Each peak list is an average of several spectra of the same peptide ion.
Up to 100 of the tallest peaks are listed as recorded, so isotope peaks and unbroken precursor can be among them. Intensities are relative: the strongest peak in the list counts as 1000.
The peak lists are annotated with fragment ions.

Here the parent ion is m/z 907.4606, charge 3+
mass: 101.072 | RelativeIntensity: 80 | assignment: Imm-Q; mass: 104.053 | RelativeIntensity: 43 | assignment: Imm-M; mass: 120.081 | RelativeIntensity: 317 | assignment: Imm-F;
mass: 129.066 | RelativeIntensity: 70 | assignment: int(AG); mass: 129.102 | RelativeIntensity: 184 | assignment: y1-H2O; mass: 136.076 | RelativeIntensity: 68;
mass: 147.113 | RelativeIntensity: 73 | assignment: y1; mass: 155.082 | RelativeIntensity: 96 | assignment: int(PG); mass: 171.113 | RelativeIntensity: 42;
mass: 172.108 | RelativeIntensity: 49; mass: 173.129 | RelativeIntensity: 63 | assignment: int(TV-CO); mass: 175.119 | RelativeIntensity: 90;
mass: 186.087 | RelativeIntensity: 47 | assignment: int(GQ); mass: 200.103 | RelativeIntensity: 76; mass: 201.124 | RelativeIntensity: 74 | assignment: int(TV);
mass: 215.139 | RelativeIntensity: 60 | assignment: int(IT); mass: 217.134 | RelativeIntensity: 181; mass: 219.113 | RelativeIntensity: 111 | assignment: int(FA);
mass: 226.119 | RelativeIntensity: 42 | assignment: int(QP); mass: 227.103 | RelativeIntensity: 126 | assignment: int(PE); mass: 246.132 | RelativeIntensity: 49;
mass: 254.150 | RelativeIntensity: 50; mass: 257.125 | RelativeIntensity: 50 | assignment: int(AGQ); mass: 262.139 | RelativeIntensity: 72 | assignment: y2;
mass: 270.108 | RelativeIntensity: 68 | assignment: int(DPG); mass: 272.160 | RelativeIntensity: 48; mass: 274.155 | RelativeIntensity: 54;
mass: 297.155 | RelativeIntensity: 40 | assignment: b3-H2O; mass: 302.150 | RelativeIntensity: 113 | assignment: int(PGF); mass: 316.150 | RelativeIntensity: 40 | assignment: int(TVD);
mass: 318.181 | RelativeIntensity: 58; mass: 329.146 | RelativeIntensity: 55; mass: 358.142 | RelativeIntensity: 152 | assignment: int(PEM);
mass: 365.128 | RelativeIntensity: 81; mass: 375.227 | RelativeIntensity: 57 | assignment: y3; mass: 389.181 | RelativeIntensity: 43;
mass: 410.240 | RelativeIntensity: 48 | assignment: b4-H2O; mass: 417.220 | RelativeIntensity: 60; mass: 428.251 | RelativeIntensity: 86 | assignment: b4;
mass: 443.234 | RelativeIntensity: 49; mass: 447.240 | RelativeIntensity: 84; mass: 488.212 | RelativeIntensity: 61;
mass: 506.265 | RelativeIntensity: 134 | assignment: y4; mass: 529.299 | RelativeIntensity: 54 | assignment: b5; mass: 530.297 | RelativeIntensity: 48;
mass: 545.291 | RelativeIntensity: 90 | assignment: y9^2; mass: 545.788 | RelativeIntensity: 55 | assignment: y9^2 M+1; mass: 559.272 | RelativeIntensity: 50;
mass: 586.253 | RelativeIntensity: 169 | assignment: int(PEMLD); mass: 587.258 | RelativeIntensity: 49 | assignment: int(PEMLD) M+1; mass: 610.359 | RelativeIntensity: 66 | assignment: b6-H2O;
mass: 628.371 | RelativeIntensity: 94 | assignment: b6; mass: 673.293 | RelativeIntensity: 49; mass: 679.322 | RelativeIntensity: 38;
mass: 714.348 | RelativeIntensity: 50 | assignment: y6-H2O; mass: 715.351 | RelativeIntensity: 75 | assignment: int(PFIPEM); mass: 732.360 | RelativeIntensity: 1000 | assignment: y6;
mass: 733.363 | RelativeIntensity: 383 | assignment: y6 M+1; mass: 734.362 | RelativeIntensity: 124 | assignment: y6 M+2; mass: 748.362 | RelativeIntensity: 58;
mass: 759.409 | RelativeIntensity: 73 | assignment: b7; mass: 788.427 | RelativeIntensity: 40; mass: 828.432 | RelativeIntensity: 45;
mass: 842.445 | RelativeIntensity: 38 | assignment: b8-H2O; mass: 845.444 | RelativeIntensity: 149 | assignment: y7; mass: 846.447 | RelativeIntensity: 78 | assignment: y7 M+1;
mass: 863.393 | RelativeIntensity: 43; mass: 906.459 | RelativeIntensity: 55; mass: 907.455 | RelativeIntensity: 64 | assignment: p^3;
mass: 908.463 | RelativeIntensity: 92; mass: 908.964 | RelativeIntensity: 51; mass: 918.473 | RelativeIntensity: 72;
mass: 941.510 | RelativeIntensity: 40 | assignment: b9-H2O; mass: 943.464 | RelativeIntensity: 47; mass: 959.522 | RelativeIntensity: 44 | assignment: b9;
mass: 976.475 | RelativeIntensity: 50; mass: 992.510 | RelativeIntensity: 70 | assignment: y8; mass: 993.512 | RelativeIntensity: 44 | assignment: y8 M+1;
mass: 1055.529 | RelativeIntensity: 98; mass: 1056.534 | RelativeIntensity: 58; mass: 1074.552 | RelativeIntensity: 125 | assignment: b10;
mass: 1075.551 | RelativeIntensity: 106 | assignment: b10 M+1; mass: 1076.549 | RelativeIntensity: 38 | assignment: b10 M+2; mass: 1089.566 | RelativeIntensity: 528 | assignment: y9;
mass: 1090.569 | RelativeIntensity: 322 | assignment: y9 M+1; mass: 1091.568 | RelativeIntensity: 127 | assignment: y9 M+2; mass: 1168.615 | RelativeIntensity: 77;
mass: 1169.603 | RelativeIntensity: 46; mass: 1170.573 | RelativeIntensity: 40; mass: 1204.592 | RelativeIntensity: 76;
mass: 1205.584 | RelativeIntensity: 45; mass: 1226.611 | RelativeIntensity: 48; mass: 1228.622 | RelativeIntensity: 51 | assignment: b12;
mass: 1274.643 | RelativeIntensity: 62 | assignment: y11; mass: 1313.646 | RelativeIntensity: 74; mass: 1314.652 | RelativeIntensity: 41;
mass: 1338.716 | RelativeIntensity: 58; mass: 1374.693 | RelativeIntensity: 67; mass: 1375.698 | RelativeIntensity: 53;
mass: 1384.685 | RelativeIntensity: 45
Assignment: ADKITVMTVDPGFAGQPFIPEMLDK
Confidence: high, 99%
Other contenders: n/a
Modifications: none | Calculated mass: 2719.3601 Da | Bond coverage: 16 of 24 | Protein match: D-allulose-6-phosphate 3-epimerase (alsE, P32719) | Order not shown by the fragments: A1-I4, T8-V9, P11-G12, F13-A14, G15-Q16, P20-E21

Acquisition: Organism(s): Escherichia coli. Note that fragmentation was by HCD.